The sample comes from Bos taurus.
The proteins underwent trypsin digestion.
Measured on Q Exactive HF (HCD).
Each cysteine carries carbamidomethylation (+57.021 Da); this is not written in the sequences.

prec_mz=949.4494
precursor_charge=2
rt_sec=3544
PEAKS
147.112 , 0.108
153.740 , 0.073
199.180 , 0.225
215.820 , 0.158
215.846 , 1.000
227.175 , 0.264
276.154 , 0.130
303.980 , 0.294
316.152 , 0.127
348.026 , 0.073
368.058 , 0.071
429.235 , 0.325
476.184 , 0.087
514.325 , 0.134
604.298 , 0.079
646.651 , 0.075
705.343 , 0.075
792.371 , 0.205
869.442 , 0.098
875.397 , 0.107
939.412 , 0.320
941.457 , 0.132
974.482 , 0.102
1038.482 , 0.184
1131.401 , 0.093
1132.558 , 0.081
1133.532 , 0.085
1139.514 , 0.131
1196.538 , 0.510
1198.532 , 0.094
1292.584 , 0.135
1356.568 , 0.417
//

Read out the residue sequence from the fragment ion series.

Precursor at m/z 949.4494 and 2+, hence neutral mass 1896.884 Da.

The y ions, taken from the C-terminus, build up from water plus a proton (19.018):
y1 147.112: +128.094 = K
y2 276.154: +129.042 = E
y? 604.298: +328.144 = a gap, not read here
y? 705.343: +101.045 = T
y? 792.371: +87.028 = S
y? 939.412: +147.041 = M(+15.99)
y? 1038.482: +99.070 = V
y? 1139.514: +101.032 = T
y? 1196.538: +57.024 = G
y? 1356.568: +160.030 = C(+57.02)
How far from the last y ion to MH+? 541.32 = a gap, not read here

b ladder (N-terminus first), start = proton (1.007):
b2 227.175: +226.168 = possibly L/I + L/I
b4 429.235: +202.060 = a gap that may be A + M, or D + S (this step gives no order)

From b 429.235, y 1356.568 and the neutral mass: 113.10 = L/I

That gives {226.168}{202.060}LCGTVM(ox)ST{328.144}EK; these steps do not settle the rest. I and L are not distinguished.

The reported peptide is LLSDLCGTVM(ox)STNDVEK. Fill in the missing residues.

Gap 226.168 -> LL (226.168)
Gap 202.060 -> SD (202.059)
Gap 328.144 -> NDV (328.138)
Peptide mass: 1896.881 Da (calculated).

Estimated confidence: 99%
Peaks accounted for: 147.112 y1; 199.180 a2; 227.175 b2; 276.154 y2; 316.152 int. LSD; 429.235 b4; 476.184 int. SDLC; 604.298 y5; 705.343 y6; 792.371 y7; 939.412 y8; 941.457 b9-H2O; 974.482 y9-CH4SO; 1038.482 y9; 1139.514 y10; 1196.538 y11; 1292.584 y12-CH4SO; 1356.568 y12